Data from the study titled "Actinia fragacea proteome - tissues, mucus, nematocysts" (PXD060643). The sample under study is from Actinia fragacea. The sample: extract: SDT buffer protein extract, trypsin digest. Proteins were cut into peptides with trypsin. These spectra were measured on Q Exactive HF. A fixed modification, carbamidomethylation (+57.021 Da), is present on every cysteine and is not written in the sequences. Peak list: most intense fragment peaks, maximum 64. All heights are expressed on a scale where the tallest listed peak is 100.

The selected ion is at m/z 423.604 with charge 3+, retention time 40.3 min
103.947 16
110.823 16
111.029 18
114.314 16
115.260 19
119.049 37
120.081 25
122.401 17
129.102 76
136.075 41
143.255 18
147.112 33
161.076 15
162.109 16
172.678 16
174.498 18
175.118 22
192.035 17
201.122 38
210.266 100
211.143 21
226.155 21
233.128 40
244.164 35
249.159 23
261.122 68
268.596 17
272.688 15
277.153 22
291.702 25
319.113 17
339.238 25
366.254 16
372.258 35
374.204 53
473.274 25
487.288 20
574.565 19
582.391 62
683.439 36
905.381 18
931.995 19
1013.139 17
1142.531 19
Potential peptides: {"IPYIVTPIKPK": "confident"}
Modified residues: none
Theoretical neutral mass: 1267.7904 Da
Explained intensity: 41%
Bond coverage: 8 of 10
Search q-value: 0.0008
Protein match: Probable serine/threonine-protein kinase samkC (LOC116293472, A0A6P8HVU1)
Residues: 143-153
Peak labels:
ion	m/z
y1+ +K	147.112
y2+ +P	244.164
y3+ +K	372.258
y5+ +PI	582.391
y5++	291.702
y6+ +T	683.439
b2+ +IP	211.143
b3+ +Y	374.204
b4+ +I	487.288
y1-H2O+	129.102
y2-H2O+	226.155
internal-PIK	339.238
internal-PYIV	473.274
Y immonium	136.075